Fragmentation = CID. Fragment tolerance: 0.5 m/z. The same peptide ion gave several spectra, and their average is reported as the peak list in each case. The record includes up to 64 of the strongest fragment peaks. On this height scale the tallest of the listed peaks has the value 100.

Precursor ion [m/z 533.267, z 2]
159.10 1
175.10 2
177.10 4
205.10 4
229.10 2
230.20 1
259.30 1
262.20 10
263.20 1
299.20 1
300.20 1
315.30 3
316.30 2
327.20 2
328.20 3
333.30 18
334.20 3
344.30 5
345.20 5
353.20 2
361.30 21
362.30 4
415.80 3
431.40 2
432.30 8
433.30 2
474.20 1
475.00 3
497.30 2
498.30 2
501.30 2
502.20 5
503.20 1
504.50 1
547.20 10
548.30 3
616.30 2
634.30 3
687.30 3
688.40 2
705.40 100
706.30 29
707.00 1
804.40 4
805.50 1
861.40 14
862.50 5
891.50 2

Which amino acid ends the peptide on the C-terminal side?
That is arginine (R).

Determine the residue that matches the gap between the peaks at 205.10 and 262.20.
Spacing 57.10 -> glycine (G), residue mass 57.02.

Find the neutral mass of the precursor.
Take the m/z, subtract 1.00728, multiply what remains by 2, and you get 1064.519 Da.

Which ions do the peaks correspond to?
- y1 +R, 175.10
- y3 +AW, 432.30
- y5 +WS, 705.40
- y6 +V, 804.40
- y7 +G, 861.40
- y7^2+, 431.40
- b2 +GF, 205.10
- b3 +G, 262.20
- b5 +VW, 547.20
- b6 +S, 634.30
- y4-18, 501.30
- y4-17, 502.20
- a2, 177.10
- a4, 333.30
- y2 or b4, 361.30
- y3 isotope, 433.30
- y4-17 isotope, 503.20
- b5 isotope, 548.30
- y5 isotope, 706.30
- y6 isotope, 805.50
- y7 isotope, 862.50

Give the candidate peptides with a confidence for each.
GFGVWSAWR
Estimated confidence: 0.99